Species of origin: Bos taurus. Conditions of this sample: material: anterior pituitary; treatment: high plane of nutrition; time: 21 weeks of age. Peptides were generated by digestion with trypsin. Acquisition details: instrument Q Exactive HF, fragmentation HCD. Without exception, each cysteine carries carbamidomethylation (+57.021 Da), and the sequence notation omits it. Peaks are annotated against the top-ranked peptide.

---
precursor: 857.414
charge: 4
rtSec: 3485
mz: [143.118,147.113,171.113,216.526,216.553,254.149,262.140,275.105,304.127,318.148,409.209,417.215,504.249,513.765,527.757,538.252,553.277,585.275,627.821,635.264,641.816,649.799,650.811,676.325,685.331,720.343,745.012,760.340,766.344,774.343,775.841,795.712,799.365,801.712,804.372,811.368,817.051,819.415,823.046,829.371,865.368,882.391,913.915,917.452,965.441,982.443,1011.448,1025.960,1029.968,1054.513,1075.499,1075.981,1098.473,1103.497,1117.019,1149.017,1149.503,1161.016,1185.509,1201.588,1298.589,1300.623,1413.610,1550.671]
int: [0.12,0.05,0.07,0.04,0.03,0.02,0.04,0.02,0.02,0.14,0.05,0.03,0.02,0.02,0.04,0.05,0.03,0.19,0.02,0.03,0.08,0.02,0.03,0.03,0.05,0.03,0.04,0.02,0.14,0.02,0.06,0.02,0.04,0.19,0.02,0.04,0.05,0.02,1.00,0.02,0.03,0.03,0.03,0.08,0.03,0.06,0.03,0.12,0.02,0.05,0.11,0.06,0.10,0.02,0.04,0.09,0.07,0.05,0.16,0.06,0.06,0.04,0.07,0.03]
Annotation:
766.344: b14-NH3++
811.368: b8-H2O+
720.343: y6+
819.415: y7+
829.371: b8+
Peptide call: HGMALTSMYQNSNIQIHHYPNGIVTVNCAR 60%
Precursor neutral mass: 3425.627 Da